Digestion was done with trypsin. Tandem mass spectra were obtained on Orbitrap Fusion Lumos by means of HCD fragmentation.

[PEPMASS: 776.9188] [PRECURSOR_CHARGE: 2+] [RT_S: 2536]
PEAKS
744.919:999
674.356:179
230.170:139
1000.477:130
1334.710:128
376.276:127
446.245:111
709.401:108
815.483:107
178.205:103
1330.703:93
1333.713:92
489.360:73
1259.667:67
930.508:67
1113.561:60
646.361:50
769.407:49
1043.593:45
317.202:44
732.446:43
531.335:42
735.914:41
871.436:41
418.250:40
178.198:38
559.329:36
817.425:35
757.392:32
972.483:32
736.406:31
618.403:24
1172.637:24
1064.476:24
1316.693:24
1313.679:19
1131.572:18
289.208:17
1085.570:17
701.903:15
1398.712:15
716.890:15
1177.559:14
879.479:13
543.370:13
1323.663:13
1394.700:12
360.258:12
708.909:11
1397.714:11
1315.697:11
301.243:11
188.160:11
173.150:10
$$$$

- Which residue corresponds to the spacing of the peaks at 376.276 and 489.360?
  For a gap of 113.084, the match is leucine or isoleucine (L/I), with residue mass 113.084.

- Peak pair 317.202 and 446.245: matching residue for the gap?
  The observed gap, 129.043, agrees with the residue mass of glutamate (E), 129.043.

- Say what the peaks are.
  230.170: tag ion
289.208: a1+
317.202: b1+
376.276: y1+
418.250: a2+
446.245: b2+
489.360: y2+
531.335: a3+
559.329: b3+
618.403: y3+
646.361: a4+
674.356: b4+
732.446: y4+
744.919: prec-CH4SO++
757.392: b5-CH4SO+
815.483: y5-CH4SO+
871.436: b6-CH4SO+
879.479: y5+
930.508: y6-CH4SO+
1000.477: b7-CH4SO+
1043.593: y7-CH4SO+
1064.476: b7+
1113.561: b8-CH4SO+
1172.637: y8-CH4SO+
1177.559: b8+

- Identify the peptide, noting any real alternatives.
  [TMT6plex]-SEIDM[Oxidation]NEIK[TMT6plex] [99%]

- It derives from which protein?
  Annexin A1 (Anxa1, P10107), residues 304 to 312.

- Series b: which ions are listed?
  b1, b2, b3, b4, b7 and b8.

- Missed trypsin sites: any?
  None present.

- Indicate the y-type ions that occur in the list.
  y1, y2, y3, y4 and y5.